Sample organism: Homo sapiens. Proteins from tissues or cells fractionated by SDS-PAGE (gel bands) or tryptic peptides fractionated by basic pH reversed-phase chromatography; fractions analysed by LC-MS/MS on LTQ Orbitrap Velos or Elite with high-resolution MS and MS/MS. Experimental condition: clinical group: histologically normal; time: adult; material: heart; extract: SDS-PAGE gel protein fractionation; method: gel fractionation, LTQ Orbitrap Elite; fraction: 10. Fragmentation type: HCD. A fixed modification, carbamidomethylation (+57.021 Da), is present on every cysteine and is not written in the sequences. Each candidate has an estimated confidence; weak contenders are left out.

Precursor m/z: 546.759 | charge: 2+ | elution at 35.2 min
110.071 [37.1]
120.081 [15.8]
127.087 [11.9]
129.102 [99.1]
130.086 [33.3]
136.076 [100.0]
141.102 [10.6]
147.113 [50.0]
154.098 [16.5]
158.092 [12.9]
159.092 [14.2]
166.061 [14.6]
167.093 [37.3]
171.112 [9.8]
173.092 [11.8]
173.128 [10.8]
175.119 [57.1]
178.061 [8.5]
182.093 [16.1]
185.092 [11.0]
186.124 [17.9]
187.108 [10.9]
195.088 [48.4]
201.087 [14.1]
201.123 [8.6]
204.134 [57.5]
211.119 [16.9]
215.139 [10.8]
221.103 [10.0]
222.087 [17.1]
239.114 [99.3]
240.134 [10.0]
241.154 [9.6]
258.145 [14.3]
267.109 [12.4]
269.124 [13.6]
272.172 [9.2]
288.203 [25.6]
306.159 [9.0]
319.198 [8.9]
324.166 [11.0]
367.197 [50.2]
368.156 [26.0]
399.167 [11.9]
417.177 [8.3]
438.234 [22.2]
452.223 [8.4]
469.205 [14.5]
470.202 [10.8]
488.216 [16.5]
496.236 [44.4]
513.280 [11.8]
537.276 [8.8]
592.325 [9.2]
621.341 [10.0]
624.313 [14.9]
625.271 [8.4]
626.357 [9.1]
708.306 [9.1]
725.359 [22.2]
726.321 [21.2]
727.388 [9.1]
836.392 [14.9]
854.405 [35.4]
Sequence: THETWAYGK, 99%
Modifications: none
Elemental formula: C50H69N13O15
Bonds covered: 8 of 8
Source protein: Alpha-actinin-2 (ACTN2, P35609)
Residues: 412-420
Organism: Homo sapiens
Observed mass: 1091.503 Da
Peaks accounted for:
imm H	110.071
y1-H2O	129.102
y1-NH3	130.086
imm Y	136.076
y1	147.113
imm W	159.092
y2-H2O	186.124
y2-NH3	187.108
y2	204.134
a2	211.119
b2-H2O	221.103
b2	239.114
int(HE)	267.109
y3	367.197
b3	368.156
int(ETW-H2O)	399.167
int(ETW)	417.177
y4	438.234
b4	469.205
int(ETWA)	488.216
y8++	496.236
y5	624.313
b6-H2O	708.306
y6	725.359
b6	726.321
y7-H2O	836.392
y7	854.405